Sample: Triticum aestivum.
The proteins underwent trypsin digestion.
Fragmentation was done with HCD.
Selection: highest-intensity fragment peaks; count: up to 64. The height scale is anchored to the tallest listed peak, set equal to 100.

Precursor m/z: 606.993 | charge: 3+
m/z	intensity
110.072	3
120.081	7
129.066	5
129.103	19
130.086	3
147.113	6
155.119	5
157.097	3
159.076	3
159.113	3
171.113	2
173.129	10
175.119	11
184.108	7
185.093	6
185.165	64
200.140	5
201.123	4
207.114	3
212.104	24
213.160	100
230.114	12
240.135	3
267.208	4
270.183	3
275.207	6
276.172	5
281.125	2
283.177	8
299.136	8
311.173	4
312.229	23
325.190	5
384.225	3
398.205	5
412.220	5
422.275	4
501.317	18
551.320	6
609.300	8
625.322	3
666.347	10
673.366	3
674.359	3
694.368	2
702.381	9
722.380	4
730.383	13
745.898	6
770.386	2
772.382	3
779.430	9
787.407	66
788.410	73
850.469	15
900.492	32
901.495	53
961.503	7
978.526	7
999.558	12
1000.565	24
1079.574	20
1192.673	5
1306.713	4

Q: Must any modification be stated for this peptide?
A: No reportable modification.

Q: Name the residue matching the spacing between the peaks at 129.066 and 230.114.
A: Gap 101.048: threonine (T), residue mass 101.048.

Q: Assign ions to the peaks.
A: 120.081: immonium F; 129.066: b_2; 129.103: y_1-H2O; 130.086: y_1-NH3; 147.113: y_1; 212.104: b_3-H2O; 230.114: b_3; 275.207: y_2; 281.125: internal SPN-H2O; 299.136: internal SPN; 311.173: b_4-H2O; 325.190: internal PNI; 398.205: b_5-H2O; 412.220: internal SPNI; 422.275: y_3; 551.320: y_4; 609.300: b_7-H2O; 666.347: y_5; 702.381: y_12^2; 722.380: b_8-H2O; 745.898: y_13^2; 779.430: y_6; 850.469: y_7; 961.503: y_8-NH3; 978.526: y_8; 1079.574: y_9; 1306.713: y_11

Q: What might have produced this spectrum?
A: AGTVSPNITQAIDEFKK
Probability: 99%
Other contenders: none

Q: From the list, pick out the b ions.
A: b2 and b3.

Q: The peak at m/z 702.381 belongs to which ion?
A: Assignment for m/z 702.381: y_12^2, i.e. the last 12 residues (PNITQAIDEFKK), charge 2+.